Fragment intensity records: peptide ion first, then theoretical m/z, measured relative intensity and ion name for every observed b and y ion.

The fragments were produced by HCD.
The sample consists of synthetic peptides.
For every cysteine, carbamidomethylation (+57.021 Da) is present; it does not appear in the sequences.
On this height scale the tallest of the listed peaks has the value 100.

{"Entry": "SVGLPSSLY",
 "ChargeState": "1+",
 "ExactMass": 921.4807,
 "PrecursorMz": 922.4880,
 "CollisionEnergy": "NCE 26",
 "Mz": [244.129,357.213,382.197,454.266,541.298,566.282,628.330,679.366,736.388,741.414],
 "h": [6,8,1,2,3,100,6,3,5,10],
 "annotation": ["b3","b4","y3","b5","b6","y5","b7","y6","y7","b8"]}

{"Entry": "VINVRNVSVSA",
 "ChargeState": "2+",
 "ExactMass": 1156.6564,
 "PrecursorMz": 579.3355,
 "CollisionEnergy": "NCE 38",
 "Mz": [177.087,213.160,276.155,327.203,348.711,398.245,426.271,441.761,582.372,696.415,732.400,795.484,831.468,882.516,945.511,981.584,1058.595,1068.616],
 "h": [100,27,3,11,3,2,2,2,8,16,6,11,5,46,37,17,4,1],
 "annotation": ["y2","b2","y3","b3","b6++","b7++","b4","b8++","b5","b6","y7","b7","y8","b8","y9","b9","y10","b10"]}

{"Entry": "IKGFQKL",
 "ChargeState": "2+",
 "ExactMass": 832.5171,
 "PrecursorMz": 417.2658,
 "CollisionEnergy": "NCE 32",
 "Mz": [132.102,242.186,260.197,299.208,351.719,360.724,388.255,446.276,535.324,574.335,592.345,702.430,720.440],
 "h": [24,10,60,2,2,57,12,2,9,16,100,7,76],
 "annotation": ["y1","b2","y2","b3","b6++","y6++","y3","b4","y4","b5","y5","b6","y6"]}

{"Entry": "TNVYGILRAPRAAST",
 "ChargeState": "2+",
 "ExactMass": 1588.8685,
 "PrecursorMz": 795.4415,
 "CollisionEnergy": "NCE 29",
 "Mz": [120.066,207.098,216.098,315.166,478.230,535.251,556.830,602.326,621.359,638.362,648.335,656.878,673.363,687.896,692.396,735.912,744.918,761.419,829.464,917.520,942.548,988.557,1112.653],
 "h": [1,4,41,23,2,4,2,11,16,3,5,3,14,4,4,17,100,1,1,8,1,4,1],
 "annotation": ["y1","y2","b2","b3","b4","b5","y11++","y6","b11++","y12++","b6","b12++","y7","y13++","b13++","b14++","y14++","b7","y8","b8","y9","b9","y11"]}

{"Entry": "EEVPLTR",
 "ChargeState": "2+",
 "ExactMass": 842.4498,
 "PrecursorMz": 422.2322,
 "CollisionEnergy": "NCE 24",
 "Mz": [175.119,243.655,259.092,276.167,293.190,358.161,389.251,486.303,585.372],
 "h": [2,77,22,5,5,2,6,100,12],
 "annotation": ["y1","y4++","b2","y2","y5++","b3","y3","y4","y5"]}

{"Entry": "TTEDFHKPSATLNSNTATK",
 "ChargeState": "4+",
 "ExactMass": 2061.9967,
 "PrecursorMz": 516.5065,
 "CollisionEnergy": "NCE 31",
 "Mz": [147.113,203.103,248.160,311.164,319.198,368.185,420.245,447.172,522.243,534.288,557.762,582.276,608.286,621.320,664.828,721.849,731.299,735.363,848.447,859.394,1114.516],
 "h": [32,87,48,3,43,3,58,10,5,42,12,3,25,98,9,11,10,100,12,13,4],
 "annotation": ["y1","b2","y2","y6++","y3","y7++","y4","b4","b9++","y5","b10++","b16+++","b11++","y6","b12++","b13++","b6","y7","y8","b7","b10"]}

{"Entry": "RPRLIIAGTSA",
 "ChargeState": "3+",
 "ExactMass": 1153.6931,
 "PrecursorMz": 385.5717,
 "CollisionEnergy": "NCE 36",
 "Mz": [177.087,205.635,254.161,262.177,318.719,375.261,410.262,410.779,439.290,489.814,523.346,636.430,749.514,820.552,877.573,901.547,978.621],
 "h": [82,27,7,29,71,87,3,68,100,12,5,23,10,3,16,7,3],
 "annotation": ["y2","b3++","b2","b4++","b5++","b6++","b3","b7++","b8++","b9++","b4","b5","b6","b7","b8","y9","b9"]}

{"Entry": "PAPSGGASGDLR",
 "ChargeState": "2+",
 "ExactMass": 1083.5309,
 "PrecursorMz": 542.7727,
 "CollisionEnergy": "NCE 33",
 "Mz": [169.097,175.119,288.203,410.203,458.728,460.251,494.246,547.283,618.321,675.342,732.363,797.342,819.396,916.448,987.485],
 "h": [24,3,46,1,100,2,9,6,3,5,22,2,28,30,4],
 "annotation": ["b2","y1","y2","b5","y10++","y4","y11++","y5","y6","y7","y8","b10","y9","y10","y11"]}